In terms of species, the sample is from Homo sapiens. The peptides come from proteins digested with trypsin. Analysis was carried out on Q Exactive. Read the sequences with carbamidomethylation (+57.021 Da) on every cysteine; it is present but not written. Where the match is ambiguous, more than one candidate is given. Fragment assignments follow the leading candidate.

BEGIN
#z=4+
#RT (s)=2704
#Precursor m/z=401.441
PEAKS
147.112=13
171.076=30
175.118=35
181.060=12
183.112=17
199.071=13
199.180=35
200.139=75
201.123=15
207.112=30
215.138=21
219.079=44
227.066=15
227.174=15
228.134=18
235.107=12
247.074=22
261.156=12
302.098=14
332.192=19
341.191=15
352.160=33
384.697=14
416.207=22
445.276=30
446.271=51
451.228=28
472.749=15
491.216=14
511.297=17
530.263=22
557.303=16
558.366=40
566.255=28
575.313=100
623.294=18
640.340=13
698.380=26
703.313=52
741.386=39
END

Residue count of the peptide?
13 residues.

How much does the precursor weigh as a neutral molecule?
1601.735 Da = 4 × (m/z − 1.00728).

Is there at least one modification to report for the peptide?
No modification to report.

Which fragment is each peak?
175.118 y1+ +R, 451.228 y3+ +FE, 566.255 y4+ +D, 703.313 y5+ +H, 352.160 y5++, 235.107 y5+++, 416.207 y6++ +K, 472.749 y7++ +L, 530.263 y8++ +D, 623.294 y10++ +GE, 215.138 a2+, 302.098 int EDG

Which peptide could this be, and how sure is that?
IEDGEDLKHDFER
Probability correct: 99%
Runners-up: none

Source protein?
Unconventional myosin-IXb (MYO9B, Q13459), residues 371 to 383.